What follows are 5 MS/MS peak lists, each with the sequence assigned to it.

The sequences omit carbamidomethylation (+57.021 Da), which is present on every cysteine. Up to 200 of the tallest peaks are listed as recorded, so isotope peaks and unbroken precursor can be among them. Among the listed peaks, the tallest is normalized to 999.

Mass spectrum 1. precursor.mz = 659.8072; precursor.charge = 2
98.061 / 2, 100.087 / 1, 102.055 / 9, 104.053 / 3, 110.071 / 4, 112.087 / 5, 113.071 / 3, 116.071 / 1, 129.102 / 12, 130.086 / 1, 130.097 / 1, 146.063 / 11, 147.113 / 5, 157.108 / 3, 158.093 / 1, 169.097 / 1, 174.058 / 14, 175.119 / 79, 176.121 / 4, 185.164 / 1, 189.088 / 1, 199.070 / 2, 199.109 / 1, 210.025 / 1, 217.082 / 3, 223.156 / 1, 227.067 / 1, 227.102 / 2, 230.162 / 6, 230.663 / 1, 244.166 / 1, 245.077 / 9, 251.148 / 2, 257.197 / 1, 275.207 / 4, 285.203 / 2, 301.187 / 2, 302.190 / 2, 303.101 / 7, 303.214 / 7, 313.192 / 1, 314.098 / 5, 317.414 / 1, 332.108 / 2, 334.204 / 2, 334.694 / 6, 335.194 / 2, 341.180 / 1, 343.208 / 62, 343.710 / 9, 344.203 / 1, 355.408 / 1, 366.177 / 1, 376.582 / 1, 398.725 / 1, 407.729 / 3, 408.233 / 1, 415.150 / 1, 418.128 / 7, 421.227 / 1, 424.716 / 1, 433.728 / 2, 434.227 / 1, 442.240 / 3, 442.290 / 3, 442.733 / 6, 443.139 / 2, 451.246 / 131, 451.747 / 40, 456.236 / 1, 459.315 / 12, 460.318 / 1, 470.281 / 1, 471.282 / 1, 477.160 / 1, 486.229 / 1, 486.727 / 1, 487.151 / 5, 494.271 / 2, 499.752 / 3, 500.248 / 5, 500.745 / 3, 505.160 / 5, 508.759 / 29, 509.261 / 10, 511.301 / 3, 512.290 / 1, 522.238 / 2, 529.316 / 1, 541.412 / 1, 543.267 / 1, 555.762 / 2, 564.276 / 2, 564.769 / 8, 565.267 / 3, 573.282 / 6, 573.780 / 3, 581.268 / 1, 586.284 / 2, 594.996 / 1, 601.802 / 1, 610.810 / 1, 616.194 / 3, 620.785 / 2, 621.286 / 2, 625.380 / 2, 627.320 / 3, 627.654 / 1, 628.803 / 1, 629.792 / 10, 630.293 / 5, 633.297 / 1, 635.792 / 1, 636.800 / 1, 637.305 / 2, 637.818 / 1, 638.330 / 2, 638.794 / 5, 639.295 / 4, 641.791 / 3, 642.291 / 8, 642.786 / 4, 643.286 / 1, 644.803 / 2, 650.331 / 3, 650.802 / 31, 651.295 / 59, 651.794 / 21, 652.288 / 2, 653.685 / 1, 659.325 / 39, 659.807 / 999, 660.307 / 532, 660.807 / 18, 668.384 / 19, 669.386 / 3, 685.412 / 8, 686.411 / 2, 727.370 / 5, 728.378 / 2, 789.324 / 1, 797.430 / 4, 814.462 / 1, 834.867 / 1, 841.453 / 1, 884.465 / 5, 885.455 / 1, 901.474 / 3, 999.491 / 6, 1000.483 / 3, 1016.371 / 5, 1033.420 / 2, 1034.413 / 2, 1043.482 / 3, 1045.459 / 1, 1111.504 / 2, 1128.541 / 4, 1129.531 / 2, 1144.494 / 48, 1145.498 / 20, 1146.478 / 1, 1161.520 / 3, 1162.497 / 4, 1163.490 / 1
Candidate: [Acetyl]-MEDSEPERKR
Confidence: confident
Elemental formula: C52H87N17O21S
Monoisotopic mass: 1317.5983 Da
Precursor mass error: +1.2 ppm
Bond coverage: 8 of 9
Taxon: Mus musculus
Peak assignments: 102.055 [imm. E], 104.053 [imm. M], 112.087 [imm. R-NH3], 146.063 [a1], 157.108 [y1-H2O], 158.093 [y1-NH3], 174.058 [b1], 175.119 [y1], 176.121 [y1 13C], 189.088 [internal-SE-CO], 199.070 [internal-SE-H2O], 199.109 [internal-EP-CO], 217.082 [internal-SE], 227.067 [internal-ED-H2O], 227.102 [internal-EP], 245.077 [internal-ED], 285.203 [y2-H2O], 303.101 [b2], 303.214 [y2], 314.098 [internal-EDS-H2O], 332.108 [internal-EDS], 334.204 [y5-H2O(2+)], 334.694 [y5-NH3(2+)], 335.194 [y5-NH3(2+) 13C], 343.208 [y5(2+)], 343.710 [y5(2+) 13C], 398.725 [y6-H2O(2+)], 407.729 [y6(2+)], 408.233 [y6(2+) 13C], 418.128 [b3], 442.240 [y7-H2O(2+)], 442.290 [y3-NH3], 442.733 [y7-NH3(2+)], 451.246 [y7(2+)], 451.747 [y7(2+) 13C], 459.315 [y3], 460.318 [y3 13C], 477.160 [a4], 487.151 [b4-H2O], 499.752 [y8-H2O(2+)], 500.248 [y8-NH3(2+)], 500.745 [y8-NH3(2+) 13C], 505.160 [b4], 508.759 [y8(2+)], 509.261 [y8(2+) 13C], 511.301 [internal-PERK], 564.276 [y9-H2O(2+)], 564.769 [y9-NH3(2+)], 565.267 [y9-NH3(2+) 13C], 573.282 [y9(2+)], 573.780 [y9(2+) 13C], 616.194 [b5-H2O], 650.802 [prec-H2O(2+)], 651.295 [prec-NH3(2+)], 651.794 [prec-NH3(2+) 13C], 652.288 [prec-NH3(2+) 13C2], 659.807 [prec(2+)], 660.307 [prec(2+) 13C], 660.807 [prec(2+) 13C2], 668.384 [y5-NH3], 669.386 [y5-NH3 13C], 685.412 [y5], 686.411 [y5 13C], 797.430 [y6-NH3], 884.465 [y7-NH3], 885.455 [y7-NH3 13C], 999.491 [y8-NH3], 1000.483 [y8-NH3 13C], 1144.494 [b9], 1145.498 [b9 13C]

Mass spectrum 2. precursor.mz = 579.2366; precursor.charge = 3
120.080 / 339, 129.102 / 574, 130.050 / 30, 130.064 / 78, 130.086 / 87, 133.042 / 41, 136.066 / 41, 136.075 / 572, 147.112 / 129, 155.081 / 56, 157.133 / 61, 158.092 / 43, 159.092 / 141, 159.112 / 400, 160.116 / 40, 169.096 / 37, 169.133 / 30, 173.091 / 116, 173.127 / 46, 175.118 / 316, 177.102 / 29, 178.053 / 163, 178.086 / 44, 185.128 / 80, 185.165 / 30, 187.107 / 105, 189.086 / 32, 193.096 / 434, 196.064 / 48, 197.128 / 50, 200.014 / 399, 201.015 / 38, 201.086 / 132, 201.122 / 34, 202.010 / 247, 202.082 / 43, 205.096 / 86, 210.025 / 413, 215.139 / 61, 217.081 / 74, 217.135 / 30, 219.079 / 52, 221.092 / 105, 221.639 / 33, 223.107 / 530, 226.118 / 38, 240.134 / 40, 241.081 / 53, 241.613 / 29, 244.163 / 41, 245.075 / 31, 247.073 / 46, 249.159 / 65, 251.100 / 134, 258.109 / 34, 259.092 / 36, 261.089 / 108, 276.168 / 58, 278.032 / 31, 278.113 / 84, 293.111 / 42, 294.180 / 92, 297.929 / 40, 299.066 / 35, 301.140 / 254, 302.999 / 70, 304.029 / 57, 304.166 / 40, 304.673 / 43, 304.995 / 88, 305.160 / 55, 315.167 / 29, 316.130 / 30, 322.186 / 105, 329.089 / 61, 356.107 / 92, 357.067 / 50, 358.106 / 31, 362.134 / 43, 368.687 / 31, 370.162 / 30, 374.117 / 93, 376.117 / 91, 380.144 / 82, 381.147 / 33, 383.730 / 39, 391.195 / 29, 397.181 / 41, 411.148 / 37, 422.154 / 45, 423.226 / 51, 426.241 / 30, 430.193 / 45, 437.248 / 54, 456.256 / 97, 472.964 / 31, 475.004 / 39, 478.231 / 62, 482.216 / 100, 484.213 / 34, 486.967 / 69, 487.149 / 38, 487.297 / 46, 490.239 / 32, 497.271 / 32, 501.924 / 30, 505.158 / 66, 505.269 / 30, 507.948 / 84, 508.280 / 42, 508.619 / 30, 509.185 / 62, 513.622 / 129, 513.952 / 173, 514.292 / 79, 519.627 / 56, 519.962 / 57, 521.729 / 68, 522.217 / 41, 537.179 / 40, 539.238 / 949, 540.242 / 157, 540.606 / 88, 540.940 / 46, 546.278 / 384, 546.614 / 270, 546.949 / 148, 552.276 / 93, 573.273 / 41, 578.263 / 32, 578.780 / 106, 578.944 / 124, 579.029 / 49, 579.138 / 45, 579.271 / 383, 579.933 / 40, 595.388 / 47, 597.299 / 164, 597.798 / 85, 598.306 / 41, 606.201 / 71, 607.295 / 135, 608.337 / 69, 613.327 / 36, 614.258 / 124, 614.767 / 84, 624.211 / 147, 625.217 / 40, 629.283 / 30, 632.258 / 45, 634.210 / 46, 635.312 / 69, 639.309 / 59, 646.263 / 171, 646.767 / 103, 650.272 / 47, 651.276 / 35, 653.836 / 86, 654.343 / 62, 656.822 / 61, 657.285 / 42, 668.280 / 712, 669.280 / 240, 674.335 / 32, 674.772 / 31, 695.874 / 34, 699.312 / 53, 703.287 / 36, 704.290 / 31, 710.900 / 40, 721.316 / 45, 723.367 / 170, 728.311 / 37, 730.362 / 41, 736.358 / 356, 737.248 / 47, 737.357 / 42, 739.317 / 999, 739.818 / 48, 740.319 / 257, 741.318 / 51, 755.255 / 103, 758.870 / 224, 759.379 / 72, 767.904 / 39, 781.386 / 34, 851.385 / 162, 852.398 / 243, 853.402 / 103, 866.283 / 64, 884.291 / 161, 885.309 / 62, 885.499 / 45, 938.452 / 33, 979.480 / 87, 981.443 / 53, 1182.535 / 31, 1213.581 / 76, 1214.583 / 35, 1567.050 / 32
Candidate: SYEEDMEIAEGCFR
Confidence: confident
Elemental formula: C72H106N18O28S2
Monoisotopic mass: 1734.6865 Da
Precursor mass error: +0.8 ppm
Bond coverage: 12 of 13
Taxon: Mus musculus
Peak assignments: 120.080 [imm. F], 133.042 [imm. C(cam)], 136.075 [imm. Y], 158.092 [y1-NH3], 175.118 [y1], 223.107 [a2], 241.613 [y3(2+)], 251.100 [b2], 258.109 [internal-AEG], 305.160 [y2-NH3], 322.186 [y2], 356.107 [internal-EED-H2O], 358.106 [internal-EDM-H2O], 362.134 [b3-H2O], 370.162 [y6(2+)], 374.117 [internal-EED], 376.117 [internal-EDM], 380.144 [b3], 381.147 [b3 13C], 422.154 [internal-YEE], 482.216 [y3], 505.158 [internal-EEDM], 509.185 [b4], 522.217 [y4-NH3], 537.179 [internal-YEED], 539.238 [y4], 540.242 [y4 13C], 606.201 [b5-H2O], 614.258 [y10(2+)], 614.767 [y10(2+) 13C], 624.211 [b5], 625.217 [b5 13C], 650.272 [y5-H2O], 651.276 [y5-H2O 13C], 668.280 [y5], 669.280 [y5 13C], 737.248 [b6-H2O], 739.317 [y6], 740.319 [y6 13C], 741.318 [y6 13C2], 755.255 [b6], 852.398 [y7], 853.402 [y7 13C], 866.283 [b7-H2O], 884.291 [b7], 885.309 [b7 13C], 981.443 [y8]

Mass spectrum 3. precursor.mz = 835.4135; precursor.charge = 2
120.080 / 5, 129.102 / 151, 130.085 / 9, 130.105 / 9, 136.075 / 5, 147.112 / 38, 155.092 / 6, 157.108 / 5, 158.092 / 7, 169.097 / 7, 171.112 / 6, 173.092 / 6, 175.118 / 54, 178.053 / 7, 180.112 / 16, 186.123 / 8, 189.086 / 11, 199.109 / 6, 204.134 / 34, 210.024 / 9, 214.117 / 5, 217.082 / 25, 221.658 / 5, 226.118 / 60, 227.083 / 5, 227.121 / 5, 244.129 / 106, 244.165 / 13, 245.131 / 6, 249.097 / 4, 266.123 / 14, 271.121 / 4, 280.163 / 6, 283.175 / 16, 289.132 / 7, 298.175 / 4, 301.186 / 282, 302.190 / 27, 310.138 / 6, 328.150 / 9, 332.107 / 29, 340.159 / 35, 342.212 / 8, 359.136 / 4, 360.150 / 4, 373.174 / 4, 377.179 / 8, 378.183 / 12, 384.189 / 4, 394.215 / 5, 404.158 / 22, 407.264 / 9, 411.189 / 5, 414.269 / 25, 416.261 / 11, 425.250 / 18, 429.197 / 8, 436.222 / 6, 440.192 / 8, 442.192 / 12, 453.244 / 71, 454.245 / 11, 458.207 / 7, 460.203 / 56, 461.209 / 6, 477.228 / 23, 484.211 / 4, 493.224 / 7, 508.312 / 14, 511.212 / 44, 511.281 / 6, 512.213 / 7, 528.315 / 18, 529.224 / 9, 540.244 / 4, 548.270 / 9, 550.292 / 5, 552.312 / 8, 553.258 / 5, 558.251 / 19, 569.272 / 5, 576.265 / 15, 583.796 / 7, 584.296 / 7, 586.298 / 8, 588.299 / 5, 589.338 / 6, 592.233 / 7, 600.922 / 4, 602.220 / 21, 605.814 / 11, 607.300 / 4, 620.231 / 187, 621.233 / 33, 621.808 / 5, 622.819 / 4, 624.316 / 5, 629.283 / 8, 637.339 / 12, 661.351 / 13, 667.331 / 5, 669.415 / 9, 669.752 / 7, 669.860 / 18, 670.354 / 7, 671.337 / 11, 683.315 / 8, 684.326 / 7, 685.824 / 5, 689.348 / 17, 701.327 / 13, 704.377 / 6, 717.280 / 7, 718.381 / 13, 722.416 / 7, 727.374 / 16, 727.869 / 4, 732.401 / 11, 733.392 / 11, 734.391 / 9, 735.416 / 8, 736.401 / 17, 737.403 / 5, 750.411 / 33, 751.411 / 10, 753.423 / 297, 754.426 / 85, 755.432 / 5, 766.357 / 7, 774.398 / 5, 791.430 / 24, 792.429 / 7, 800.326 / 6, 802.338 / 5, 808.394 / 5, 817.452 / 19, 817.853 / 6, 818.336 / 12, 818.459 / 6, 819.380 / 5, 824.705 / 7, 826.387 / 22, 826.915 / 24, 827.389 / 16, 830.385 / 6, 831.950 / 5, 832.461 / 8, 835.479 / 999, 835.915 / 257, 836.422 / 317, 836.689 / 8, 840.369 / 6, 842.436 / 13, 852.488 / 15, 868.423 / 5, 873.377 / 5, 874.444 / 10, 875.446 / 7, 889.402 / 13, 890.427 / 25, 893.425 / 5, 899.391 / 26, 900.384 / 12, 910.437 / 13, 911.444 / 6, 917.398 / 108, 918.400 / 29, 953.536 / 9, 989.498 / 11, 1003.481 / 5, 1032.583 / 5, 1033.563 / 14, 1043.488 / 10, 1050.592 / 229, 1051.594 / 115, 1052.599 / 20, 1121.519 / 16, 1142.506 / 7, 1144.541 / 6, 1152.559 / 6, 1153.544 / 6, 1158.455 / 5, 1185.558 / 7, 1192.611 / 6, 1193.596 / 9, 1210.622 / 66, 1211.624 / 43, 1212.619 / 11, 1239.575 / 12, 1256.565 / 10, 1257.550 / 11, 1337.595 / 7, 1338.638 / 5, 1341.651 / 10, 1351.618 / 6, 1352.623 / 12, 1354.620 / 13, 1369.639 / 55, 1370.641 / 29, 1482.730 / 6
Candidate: SEDKCPTVPQNLPGK
Confidence: confident
Elemental formula: C70H116N20O25S
Monoisotopic mass: 1668.8141 Da
Precursor mass error: -1.0 ppm
Bond coverage: 12 of 14
Taxon: Mus musculus
Peak assignments: 129.102 [y1-H2O], 130.085 [y1-NH3], 130.105 [y1-H2O 13C], 147.112 [y1], 171.112 [internal-PT-CO], 186.123 [y2-H2O], 189.086 [a2], 199.109 [internal-PT], 204.134 [y2], 217.082 [b2], 226.118 [internal-PQ], 227.121 [internal-PQ 13C], 244.129 [internal-DK], 245.131 [internal-DK 13C], 280.163 [internal-PTV-H2O], 283.175 [y3-H2O], 289.132 [internal-KC], 298.175 [internal-PTV], 301.186 [y3], 302.190 [y3 13C], 332.107 [b3], 340.159 [internal-PQN], 359.136 [internal-CPT], 373.174 [internal-EDK], 404.158 [internal-DKC], 414.269 [y4], 442.192 [b4-H2O], 453.244 [internal-PQNL], 454.245 [internal-PQNL 13C], 458.207 [internal-CPTV], 460.203 [b4], 461.209 [b4 13C], 511.281 [y5-NH3], 528.315 [y5], 550.292 [internal-PQNLP], 592.233 [a5], 602.220 [b5-H2O], 605.814 [y11(2+)], 620.231 [b5], 621.233 [b5 13C], 661.351 [y12-NH3(2+)], 669.860 [y12(2+)], 670.354 [y12(2+) 13C], 717.280 [b6], 727.374 [y13(2+)], 727.869 [y13(2+) 13C], 736.401 [y7-NH3], 737.403 [y7-NH3 13C], 753.423 [y7], 754.426 [y7 13C], 755.432 [y7 13C2], 800.326 [b7-H2O], 818.336 [b7], 852.488 [y8], 889.402 [a8], 899.391 [b8-H2O], 900.384 [b8-H2O 13C], 917.398 [b8], 918.400 [b8 13C], 953.536 [y9], 1032.583 [y10-H2O], 1033.563 [y10-NH3], 1050.592 [y10], 1051.594 [y10 13C], 1052.599 [y10 13C2], 1142.506 [b10], 1192.611 [y11-H2O], 1193.596 [y11-NH3], 1210.622 [y11], 1211.624 [y11 13C], 1212.619 [y11 13C2], 1256.565 [b11], 1257.550 [b11 13C], 1341.651 [a12], 1351.618 [b12-H2O], 1369.639 [b12], 1370.641 [b12 13C]

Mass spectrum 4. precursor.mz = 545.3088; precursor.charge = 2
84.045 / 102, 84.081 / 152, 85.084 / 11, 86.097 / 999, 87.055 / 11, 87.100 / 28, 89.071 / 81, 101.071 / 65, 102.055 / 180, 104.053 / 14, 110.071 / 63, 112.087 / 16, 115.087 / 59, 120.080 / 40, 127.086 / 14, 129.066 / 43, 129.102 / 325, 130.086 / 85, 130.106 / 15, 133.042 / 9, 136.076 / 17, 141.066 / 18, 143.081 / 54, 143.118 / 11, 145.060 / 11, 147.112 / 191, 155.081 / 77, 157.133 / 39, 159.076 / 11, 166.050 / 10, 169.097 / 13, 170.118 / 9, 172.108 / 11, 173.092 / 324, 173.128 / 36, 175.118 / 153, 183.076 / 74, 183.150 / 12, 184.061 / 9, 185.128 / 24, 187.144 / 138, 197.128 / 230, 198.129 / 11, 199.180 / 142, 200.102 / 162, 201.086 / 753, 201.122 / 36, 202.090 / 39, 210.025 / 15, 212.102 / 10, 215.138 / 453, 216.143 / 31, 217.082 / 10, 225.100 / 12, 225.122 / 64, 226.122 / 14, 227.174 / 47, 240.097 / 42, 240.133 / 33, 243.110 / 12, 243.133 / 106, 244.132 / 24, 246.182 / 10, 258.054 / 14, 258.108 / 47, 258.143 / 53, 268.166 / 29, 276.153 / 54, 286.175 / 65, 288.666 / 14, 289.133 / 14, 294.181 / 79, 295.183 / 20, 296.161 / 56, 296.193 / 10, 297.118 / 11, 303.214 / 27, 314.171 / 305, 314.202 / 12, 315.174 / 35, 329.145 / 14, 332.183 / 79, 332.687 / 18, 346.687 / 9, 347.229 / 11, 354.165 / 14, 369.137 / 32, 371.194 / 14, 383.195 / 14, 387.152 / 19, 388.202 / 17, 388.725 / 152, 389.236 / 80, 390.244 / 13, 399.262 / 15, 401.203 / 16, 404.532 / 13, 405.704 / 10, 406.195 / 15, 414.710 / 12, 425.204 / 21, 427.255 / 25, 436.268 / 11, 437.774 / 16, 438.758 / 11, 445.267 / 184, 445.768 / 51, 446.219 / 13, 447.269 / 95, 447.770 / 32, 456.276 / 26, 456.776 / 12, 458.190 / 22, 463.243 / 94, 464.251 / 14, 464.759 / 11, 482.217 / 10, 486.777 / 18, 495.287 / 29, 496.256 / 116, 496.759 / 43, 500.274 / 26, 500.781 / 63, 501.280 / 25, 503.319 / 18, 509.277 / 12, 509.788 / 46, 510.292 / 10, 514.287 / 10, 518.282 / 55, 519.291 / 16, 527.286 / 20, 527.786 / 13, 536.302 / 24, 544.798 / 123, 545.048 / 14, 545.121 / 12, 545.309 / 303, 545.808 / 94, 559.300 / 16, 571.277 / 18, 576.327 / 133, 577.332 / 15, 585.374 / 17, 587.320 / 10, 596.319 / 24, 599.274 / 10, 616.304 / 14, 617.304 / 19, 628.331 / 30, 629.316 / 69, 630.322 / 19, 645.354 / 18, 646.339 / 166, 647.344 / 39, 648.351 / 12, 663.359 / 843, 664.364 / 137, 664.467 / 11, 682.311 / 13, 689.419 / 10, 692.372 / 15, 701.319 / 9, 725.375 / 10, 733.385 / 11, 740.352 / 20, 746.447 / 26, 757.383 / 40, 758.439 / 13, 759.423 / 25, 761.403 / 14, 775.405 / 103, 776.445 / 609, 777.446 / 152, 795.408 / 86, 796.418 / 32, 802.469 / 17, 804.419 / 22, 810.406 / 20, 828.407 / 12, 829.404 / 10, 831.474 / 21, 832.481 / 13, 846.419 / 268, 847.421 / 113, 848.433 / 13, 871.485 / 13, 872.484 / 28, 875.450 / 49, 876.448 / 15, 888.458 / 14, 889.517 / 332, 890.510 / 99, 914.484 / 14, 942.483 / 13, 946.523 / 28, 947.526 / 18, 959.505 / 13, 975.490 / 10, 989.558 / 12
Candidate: AEIISLCKR
Confidence: confident
Elemental formula: C46H84N14O14S
Monoisotopic mass: 1088.6012 Da
Precursor mass error: +1.7 ppm
Bond coverage: 8 of 8
Taxon: Mus musculus
Peak assignments: 84.045 [imm. E-H2O], 84.081 [imm. K-NH3], 85.084 [imm. K-NH3 13C], 86.097 [imm. L/I], 87.100 [imm. L/I 13C], 102.055 [imm. E], 112.087 [imm. R-NH3], 133.042 [imm. C(cam)], 173.092 [a2], 173.128 [internal-IS-CO], 175.118 [y1], 183.076 [b2-H2O], 199.180 [internal-II-CO], 201.086 [b2], 201.122 [internal-IS], 202.090 [b2 13C], 215.138 [internal-EI-CO], 216.143 [internal-EI-CO 13C], 225.122 [internal-EI-H2O], 226.122 [internal-EI-H2O 13C], 227.174 [internal-II], 243.133 [internal-EI], 244.132 [internal-EI 13C], 286.175 [a3], 288.666 [y4(2+)], 289.133 [internal-CK], 296.161 [b3-H2O], 296.193 [internal-IIS-H2O], 303.214 [y2], 314.171 [b3], 314.202 [internal-IIS], 315.174 [b3 13C], 332.183 [y5(2+)], 332.687 [y5(2+) 13C], 388.725 [y6(2+)], 399.262 [a4], 427.255 [b4], 445.267 [y7(2+)], 445.768 [y7(2+) 13C], 446.219 [y3-NH3], 463.243 [y3], 464.251 [y3 13C], 500.781 [y8-H2O(2+)], 501.280 [y8-H2O(2+) 13C], 509.788 [y8(2+)], 510.292 [y8(2+) 13C], 514.287 [b5], 536.302 [prec-H2O(2+)], 545.309 [prec(2+)], 545.808 [prec(2+) 13C], 559.300 [y4-NH3], 576.327 [y4], 577.332 [y4 13C], 645.354 [y5-H2O], 646.339 [y5-NH3], 647.344 [y5-NH3 13C], 648.351 [y5-NH3 13C2], 663.359 [y5], 664.364 [y5 13C], 758.439 [y6-H2O], 759.423 [y6-NH3], 776.445 [y6], 777.446 [y6 13C]

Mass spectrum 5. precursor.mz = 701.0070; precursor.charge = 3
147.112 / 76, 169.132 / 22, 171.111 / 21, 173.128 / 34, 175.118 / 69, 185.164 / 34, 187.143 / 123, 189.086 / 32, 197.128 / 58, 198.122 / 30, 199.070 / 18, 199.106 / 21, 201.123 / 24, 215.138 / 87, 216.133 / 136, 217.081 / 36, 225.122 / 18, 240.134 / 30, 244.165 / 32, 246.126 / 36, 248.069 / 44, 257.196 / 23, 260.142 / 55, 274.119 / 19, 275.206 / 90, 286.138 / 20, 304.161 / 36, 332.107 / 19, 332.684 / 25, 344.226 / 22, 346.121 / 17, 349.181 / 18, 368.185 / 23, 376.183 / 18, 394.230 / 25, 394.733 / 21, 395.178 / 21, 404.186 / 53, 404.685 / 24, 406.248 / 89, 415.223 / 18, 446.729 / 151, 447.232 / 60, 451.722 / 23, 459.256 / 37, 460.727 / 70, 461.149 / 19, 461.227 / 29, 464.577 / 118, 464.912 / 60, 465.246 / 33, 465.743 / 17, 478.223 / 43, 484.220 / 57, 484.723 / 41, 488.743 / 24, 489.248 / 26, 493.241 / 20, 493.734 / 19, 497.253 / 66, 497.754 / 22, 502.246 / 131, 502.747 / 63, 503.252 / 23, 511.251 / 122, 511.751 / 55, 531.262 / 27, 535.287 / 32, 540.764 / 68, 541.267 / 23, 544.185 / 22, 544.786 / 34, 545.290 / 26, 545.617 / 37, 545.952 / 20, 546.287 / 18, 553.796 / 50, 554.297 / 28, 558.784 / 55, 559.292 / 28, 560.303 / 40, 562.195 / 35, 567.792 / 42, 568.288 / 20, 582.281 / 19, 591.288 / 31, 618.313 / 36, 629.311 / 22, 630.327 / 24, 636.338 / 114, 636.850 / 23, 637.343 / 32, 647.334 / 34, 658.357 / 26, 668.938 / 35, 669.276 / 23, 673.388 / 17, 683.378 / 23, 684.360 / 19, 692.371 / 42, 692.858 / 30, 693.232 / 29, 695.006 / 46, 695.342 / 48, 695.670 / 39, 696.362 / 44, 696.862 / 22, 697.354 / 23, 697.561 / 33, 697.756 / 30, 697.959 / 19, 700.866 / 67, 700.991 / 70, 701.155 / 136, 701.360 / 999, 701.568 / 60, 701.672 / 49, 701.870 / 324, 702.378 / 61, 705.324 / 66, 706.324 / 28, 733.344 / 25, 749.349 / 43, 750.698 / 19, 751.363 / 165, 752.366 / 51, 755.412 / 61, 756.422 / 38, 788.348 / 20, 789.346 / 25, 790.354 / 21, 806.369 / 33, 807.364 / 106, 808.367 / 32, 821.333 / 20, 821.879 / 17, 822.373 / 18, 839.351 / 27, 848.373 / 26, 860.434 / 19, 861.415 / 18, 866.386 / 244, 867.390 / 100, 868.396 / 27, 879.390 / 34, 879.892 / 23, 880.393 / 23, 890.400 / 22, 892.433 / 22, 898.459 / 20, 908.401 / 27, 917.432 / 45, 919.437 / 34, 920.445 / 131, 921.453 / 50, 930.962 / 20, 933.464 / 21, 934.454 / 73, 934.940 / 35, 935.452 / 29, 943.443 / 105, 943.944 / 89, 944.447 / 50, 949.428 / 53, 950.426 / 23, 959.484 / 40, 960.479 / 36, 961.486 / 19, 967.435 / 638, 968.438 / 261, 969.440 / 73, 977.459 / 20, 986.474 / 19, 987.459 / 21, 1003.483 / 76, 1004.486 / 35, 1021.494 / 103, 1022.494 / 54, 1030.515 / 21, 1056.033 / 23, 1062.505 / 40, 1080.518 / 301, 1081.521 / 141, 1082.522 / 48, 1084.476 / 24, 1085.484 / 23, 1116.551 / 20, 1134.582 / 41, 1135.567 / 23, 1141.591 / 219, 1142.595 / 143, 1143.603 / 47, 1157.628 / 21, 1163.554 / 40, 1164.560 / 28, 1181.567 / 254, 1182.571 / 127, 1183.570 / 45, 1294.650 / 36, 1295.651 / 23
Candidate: SKKDTSCLTLTDDTEMKK
Confidence: confident
Elemental formula: C85H149N23O34S2
Monoisotopic mass: 2100.0079 Da
Precursor mass error: -4.1 ppm
Bond coverage: 16 of 17
Taxon: Mus musculus
Peak assignments: 147.112 [y1], 187.143 [internal-LT-CO], 189.086 [internal-TS], 197.128 [internal-LT-H2O], 198.122 [b2-H2O], 199.070 [internal-DT-H2O], 199.106 [b2-NH3], 215.138 [internal-LT], 216.133 [b2], 217.081 [internal-DT], 246.126 [internal-CL-CO], 248.069 [internal-SC], 257.196 [y2-H2O], 260.142 [internal-MK], 274.119 [internal-CL], 275.206 [y2], 332.107 [internal-TDD], 344.226 [b3], 346.121 [internal-DTE], 376.183 [y6(2+)], 395.178 [b7-H2O(2+)], 404.186 [b7(2+)], 404.685 [b7(2+) 13C], 406.248 [y3], 451.722 [b8-H2O(2+)], 459.256 [b4], 460.727 [b8(2+)], 461.149 [internal-DDTE], 461.227 [b8(2+) 13C], 484.220 [y8(2+)], 484.723 [y8(2+) 13C], 502.246 [b9-H2O(2+)], 502.747 [b9-H2O(2+) 13C], 503.252 [b9-H2O(2+) 13C2], 511.251 [b9(2+)], 511.751 [b9(2+) 13C], 535.287 [y4], 540.764 [y9(2+)], 541.267 [y9(2+) 13C], 558.784 [b10-H2O(2+)], 559.292 [b10-H2O(2+) 13C], 560.303 [b5], 567.792 [b10(2+)], 568.288 [b10(2+) 13C], 582.281 [y10-H2O(2+)], 591.288 [y10(2+)], 618.313 [b11(2+)], 636.338 [y5], 637.343 [y5 13C], 647.334 [b6], 695.006 [prec-H2O(3+)], 695.342 [prec-H2O(3+) 13C], 695.670 [prec-H2O(3+) 13C2], 733.344 [b13(2+)], 751.363 [y6], 752.366 [y6 13C], 789.346 [b7-H2O], 790.354 [b7-H2O 13C], 807.364 [b7], 808.367 [b7 13C], 821.879 [y14(2+)], 822.373 [y14(2+) 13C], 866.386 [y7], 867.390 [y7 13C], 868.396 [y7 13C2], 879.390 [y15(2+)], 879.892 [y15(2+) 13C], 880.393 [y15(2+) 13C2], 920.445 [b8], 921.453 [b8 13C], 934.940 [y16-NH3(2+)], 935.452 [y16-NH3(2+) 13C], 943.443 [y16(2+)], 943.944 [y16(2+) 13C], 944.447 [y16(2+) 13C2], 949.428 [y8-H2O], 950.426 [y8-H2O 13C], 967.435 [y8], 968.438 [y8 13C], 969.440 [y8 13C2], 1003.483 [b9-H2O], 1004.486 [b9-H2O 13C], 1021.494 [b9], 1022.494 [b9 13C], 1062.505 [y9-H2O], 1080.518 [y9], 1081.521 [y9 13C], 1082.522 [y9 13C2], 1134.582 [b10], 1135.567 [b10 13C], 1163.554 [y10-H2O], 1164.560 [y10-H2O 13C], 1181.567 [y10], 1182.571 [y10 13C], 1183.570 [y10 13C2], 1294.650 [y11], 1295.651 [y11 13C]

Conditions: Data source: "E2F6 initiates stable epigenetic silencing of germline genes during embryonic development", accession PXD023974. Biological source: Mus musculus. Instrument: Q Exactive Plus.